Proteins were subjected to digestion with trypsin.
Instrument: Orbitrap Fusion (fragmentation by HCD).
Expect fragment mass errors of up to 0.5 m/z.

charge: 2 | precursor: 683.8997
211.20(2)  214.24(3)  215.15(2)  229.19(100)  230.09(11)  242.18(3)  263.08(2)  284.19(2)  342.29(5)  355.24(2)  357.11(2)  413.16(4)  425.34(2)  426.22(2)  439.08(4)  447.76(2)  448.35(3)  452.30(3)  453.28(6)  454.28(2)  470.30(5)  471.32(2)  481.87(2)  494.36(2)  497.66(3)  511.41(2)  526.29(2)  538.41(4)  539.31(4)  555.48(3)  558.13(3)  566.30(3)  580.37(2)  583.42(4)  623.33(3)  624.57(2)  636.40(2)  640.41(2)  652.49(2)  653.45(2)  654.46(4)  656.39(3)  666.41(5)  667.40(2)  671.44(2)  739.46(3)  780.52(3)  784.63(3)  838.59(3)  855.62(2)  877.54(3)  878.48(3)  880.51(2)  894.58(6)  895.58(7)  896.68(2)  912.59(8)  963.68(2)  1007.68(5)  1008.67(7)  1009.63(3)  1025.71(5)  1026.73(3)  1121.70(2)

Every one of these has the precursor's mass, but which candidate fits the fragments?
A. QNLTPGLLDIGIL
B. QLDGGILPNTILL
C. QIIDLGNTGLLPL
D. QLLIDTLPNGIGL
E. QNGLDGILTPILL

QIIDLGNTGLLPL, option C. Matching the b and y ions to the spectrum gives 0 for A, 5 for B, 11 for C, 6 for D and 3 for E.

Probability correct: 99%
Fragment matches: 229.19: y2, 342.29: y3, 242.18: b2, 355.24: b3, 470.30: b4, 583.42: b5, 640.41: b6, 855.62: b8, 912.59: b9, 1025.71: b10, 211.20: y2-H2O, 494.36: y5-H2O, 452.30: b4-H2O, 453.28: b4-NH3, 566.30: b5-NH3, 623.33: b6-NH3, 894.58: b9-H2O, 895.58: b9-NH3, 1007.68: b10-H2O, 1008.67: b10-NH3, 1121.70: b11-NH3, 214.24: a2, 555.48: a5, 454.28: b4-NH3 isotope, 471.32: b4 isotope, 896.68: b9-NH3 isotope, 1009.63: b10-NH3 isotope, 1026.73: b10 isotope